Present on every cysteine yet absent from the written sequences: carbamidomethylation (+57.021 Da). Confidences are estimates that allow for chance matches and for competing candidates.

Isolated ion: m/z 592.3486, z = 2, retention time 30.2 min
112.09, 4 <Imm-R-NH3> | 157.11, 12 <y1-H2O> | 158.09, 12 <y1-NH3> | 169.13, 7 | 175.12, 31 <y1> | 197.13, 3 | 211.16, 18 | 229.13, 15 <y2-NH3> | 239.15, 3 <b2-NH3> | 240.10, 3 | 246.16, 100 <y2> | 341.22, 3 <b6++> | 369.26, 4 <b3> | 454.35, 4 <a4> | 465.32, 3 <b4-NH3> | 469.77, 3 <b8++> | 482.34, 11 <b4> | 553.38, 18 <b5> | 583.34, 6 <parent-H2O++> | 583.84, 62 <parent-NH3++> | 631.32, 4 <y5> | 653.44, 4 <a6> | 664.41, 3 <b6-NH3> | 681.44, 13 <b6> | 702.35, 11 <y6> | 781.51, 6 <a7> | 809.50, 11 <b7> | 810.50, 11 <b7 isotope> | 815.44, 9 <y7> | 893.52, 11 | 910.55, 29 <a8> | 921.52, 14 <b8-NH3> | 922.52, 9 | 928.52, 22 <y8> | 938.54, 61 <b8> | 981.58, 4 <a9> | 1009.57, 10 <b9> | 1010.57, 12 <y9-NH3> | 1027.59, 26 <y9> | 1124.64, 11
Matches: {"RVLLAQQEAR": 0.99}
Molecular formula: C50H90N18O15
Source protein: Leukocyte receptor cluster member 1 (LENG1, Q96BZ8)
Protein positions: 37-46
Taxon: Homo sapiens
Observed mass: 1182.683 Da
Stretches of unproven order: none

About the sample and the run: The sample was taken from Homo sapiens. The protein sample was treated with trypsin for digestion. These are HCD spectra.